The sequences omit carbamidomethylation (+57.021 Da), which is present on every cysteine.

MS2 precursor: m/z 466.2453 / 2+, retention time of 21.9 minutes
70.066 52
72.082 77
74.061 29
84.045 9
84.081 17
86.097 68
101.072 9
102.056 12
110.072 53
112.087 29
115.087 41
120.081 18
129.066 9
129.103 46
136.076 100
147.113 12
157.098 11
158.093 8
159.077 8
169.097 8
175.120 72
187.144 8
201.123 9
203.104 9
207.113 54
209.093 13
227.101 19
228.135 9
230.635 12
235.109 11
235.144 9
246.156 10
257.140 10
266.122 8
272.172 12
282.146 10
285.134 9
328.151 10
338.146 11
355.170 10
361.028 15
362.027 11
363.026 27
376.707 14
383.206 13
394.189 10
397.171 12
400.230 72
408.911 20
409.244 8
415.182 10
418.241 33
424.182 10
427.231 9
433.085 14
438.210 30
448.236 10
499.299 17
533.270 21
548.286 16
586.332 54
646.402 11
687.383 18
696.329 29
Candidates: {"[+42.0106]-TTTSVPQR": 0.99}
PTMs: acetylation on the N-terminus
Molecular formula: C38H66N12O15
Theoretical neutral mass: 930.4771 Da
Measured neutral mass: 930.476 Da
Explained peaks: 175.120 [y1] | 400.230 [y3] | 499.299 [y4] | 586.332 [y5] | 687.383 [y6] | 158.093 [y1-17] | 383.206 [y3-17] | 227.101 [b2-18] | 328.151 [b3-18] | 415.182 [b4-18] | 70.066 [imm(P)] | 72.082 [imm(V)] | 74.061 [imm(T)] | 84.045 [imm(Q-17)] | 101.072 [imm(Q)] | 112.087 [imm(R-17)]

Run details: Sample species: Frankia alni ACN14a. Sample details: strain: ACN14a. Protease used: trypsin. Acquisition instrument: Q Exactive.